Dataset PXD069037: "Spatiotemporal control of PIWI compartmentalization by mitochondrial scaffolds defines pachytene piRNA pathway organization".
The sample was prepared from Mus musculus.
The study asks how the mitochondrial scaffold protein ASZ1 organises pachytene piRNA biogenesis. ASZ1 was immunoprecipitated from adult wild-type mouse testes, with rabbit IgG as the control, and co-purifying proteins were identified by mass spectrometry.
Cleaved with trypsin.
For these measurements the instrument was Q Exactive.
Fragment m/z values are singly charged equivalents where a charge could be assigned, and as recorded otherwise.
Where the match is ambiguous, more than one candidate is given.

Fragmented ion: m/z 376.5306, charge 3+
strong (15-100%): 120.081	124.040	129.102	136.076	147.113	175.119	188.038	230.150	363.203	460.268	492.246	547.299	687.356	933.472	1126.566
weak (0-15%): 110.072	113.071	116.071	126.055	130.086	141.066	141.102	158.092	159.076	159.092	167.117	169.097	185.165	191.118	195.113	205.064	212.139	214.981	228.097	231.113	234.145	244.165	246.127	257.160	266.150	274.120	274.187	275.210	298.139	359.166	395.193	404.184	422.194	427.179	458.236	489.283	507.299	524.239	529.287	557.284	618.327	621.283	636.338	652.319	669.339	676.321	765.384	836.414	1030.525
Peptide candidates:
* PPPAEEMTKK (confidence 0.99)
PTMs: none
Theoretical neutral mass: 1126.5692 Da
Observed mass: 1126.570 Da
Residues whose order the peaks leave open: M7-T8
Annotated peaks: 129.102: y1-H2O, 363.203: b4, 147.113: y1, 933.472: y8, 492.246: b5, 130.086: y1-NH3, 1030.525: y9, 395.193: internal PPAE, 618.327: y5-H2O, 507.299: y4, 195.113: b2, 275.210: y2, 621.283: b6, 636.338: y5, 836.414: y7, 524.239: internal PPAEE, 266.150: internal PPA, 765.384: y6, 167.117: a2, 458.236: y8-H2O++, 298.139: internal PAE, 489.283: y4-H2O